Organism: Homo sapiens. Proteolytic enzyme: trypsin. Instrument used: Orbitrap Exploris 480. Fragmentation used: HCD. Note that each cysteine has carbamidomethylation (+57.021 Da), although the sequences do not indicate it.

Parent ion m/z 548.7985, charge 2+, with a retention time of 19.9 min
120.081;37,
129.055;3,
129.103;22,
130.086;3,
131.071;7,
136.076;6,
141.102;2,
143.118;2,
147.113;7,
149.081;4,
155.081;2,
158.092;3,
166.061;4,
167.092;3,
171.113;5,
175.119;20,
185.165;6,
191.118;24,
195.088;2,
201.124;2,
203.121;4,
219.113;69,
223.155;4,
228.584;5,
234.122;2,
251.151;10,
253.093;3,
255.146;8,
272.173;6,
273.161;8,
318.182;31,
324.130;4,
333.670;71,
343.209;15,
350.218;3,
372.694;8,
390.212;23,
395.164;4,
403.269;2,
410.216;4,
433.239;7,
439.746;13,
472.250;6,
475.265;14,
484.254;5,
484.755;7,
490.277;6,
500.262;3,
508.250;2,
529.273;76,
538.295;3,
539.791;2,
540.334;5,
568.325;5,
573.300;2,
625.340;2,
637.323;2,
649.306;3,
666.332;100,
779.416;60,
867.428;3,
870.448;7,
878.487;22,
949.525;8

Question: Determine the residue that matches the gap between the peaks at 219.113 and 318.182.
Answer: The spacing comes out at 99.069. That corresponds to valine (V), residue mass 99.068.

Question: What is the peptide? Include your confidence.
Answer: FAVLHGEAPR
How sure: almost certain

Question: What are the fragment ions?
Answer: 175.119 is y1, 272.173 is y2, 343.209 is y3, 472.250 is y4, 529.273 is y5, 666.332 is y6, 333.670 is y6(2+), 779.416 is y7, 390.212 is y7(2+), 878.487 is y8, 439.746 is y8(2+), 949.525 is y9, 475.265 is y9(2+), 219.113 is b2, 318.182 is b3, 568.325 is b5, 158.092 is y1-NH3, 255.146 is y2-NH3, 649.306 is y6-NH3, 191.118 is a2, 540.334 is a5, 539.791 is precursor-H2O(2+), 143.118 is int AV-CO, 167.092 is int HG-CO, 171.113 is int AV, 195.088 is int HG, 223.155 is int LH-CO, 251.151 is int LH, 324.130 is int HGE, 350.218 is int VLH, 120.081 is imm. F

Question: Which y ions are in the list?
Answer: y1, y2, y3, y4, y5, y6, y7, y8 and y9.

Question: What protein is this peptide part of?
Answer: Eukaryotic translation initiation factor 3 subunit B (EIF3B, P55884), residues 577 to 586.

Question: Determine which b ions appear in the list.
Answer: b2, b3 and b5.

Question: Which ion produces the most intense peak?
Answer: The m/z 666.332 peak is y6, meaning the last 6 residues (HGEAPR), charge 1+.